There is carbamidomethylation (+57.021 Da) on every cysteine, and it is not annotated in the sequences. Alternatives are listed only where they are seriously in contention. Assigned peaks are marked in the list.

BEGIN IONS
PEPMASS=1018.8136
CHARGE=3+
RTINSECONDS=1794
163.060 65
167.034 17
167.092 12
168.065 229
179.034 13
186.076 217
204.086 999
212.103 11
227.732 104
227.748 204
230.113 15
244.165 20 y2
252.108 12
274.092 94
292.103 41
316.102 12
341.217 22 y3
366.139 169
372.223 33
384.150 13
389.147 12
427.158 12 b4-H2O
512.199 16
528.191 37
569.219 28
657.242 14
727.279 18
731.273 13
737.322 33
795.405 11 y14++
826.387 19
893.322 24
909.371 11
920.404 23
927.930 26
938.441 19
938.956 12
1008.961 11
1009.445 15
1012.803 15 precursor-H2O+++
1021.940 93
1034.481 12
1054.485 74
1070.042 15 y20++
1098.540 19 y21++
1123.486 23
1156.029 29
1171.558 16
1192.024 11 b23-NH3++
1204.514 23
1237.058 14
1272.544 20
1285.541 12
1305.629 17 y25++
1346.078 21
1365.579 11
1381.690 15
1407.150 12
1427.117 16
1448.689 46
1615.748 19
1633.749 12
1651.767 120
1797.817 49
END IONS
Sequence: QNSDPTSEGPGPSPNPPSWVRPDNEAPPK
P(correct): 60%

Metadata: The protein sample was treated with trypsin for digestion. Fragmentation type: HCD.